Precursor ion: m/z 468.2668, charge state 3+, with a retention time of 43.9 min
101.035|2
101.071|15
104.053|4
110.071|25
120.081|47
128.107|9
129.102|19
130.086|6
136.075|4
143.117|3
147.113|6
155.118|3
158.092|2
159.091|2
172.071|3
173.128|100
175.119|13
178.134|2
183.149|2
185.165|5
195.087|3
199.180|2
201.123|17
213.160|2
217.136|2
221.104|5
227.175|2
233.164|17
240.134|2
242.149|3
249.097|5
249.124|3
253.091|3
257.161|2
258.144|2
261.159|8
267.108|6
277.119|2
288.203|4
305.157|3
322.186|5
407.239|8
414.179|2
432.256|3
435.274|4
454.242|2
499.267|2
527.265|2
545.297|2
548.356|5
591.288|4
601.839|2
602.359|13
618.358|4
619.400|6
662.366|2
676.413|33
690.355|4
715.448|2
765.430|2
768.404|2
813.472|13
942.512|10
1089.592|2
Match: TIVFEHGALIFR
Confidence: likely, 80%
Other contenders: TVIFEHGALIFR [long shot, 15%]
Neutral mass: 1401.779 Da
Marked peaks, taking the likeliest candidate:
- imm. H, 110.071
- imm. F, 120.081
- y(1)-NH3, 158.092
- y(1), 175.119
- internal GAL, 242.149
- y(2)-NH3, 305.157
- y(2), 322.186
- y(7)^2, 407.239
- internal FEH, 414.179
- y(3), 435.274
- y(9)^2, 545.297
- y(4), 548.356
- y(5)-NH3, 602.359
- y(6), 676.413
- y(7), 813.472
- y(8), 942.512
- y(9), 1089.592

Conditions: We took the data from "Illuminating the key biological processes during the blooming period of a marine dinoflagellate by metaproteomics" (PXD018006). This sample is of Prorocentrum donghaiense origin. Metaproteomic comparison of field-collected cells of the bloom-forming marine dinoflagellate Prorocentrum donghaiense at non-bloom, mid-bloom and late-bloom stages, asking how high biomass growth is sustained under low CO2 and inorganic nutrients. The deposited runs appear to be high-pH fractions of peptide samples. Recorded for this sample: material: cells (field phytoplankton); setting: coastal sea, dinoflagellate bloom area; extract: tryptic peptides, high-pH reversed-phase fraction. Peptides were generated by digestion with trypsin. Fragmentation: HCD; instrument: Q Exactive HF.